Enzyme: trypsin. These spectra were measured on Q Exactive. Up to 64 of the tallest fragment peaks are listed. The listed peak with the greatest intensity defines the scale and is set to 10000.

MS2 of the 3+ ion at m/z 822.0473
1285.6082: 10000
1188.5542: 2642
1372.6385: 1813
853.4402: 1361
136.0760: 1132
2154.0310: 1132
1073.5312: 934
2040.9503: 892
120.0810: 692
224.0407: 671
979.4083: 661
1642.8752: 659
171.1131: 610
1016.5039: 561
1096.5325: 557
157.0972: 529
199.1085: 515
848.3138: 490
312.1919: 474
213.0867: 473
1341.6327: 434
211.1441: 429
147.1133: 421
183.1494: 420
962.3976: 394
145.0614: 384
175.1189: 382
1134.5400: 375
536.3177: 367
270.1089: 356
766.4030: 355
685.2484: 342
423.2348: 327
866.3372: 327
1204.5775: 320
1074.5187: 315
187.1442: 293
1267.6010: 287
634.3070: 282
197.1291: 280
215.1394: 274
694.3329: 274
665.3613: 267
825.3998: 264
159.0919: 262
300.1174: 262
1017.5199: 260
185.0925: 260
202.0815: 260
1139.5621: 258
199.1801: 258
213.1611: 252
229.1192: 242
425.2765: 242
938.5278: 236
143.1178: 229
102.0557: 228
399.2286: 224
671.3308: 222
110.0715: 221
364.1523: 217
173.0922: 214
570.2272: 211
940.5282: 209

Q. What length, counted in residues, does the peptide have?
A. It has 21 residues.

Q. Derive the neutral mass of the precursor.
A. It comes to 2463.120 Da, via (m/z − 1.00728) × 3.

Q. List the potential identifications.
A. EASNWDYLISPN(deam)GYSTEIFTR - high

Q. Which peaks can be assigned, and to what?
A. 102.0557 a(1), 120.0810 F immonium, 136.0760 Y immonium, 157.0972 int(SP-CO), 159.0919 W immonium, 173.0922 a(2), 175.1189 y(1), 185.0925 int(SP), 202.0815 int(SN), 213.0867 int(PN(deam)), 270.1089 b(3)-H2O, 300.1174 int(SPN(deam)), 423.2348 y(3), 536.3177 y(4), 570.2272 b(5)-H2O, 634.3070 y(11)-H2O^2, 665.3613 y(5), 766.4030 y(6), 848.3138 b(7)-H2O, 853.4402 y(7), 866.3372 b(7), 962.3976 b(8)-NH3, 979.4083 b(8), 1016.5039 y(8), 1073.5312 y(9), 1188.5542 y(10), 1267.6010 y(11)-H2O, 1285.6082 y(11), 1372.6385 y(12)

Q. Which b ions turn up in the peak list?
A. b7 and b8.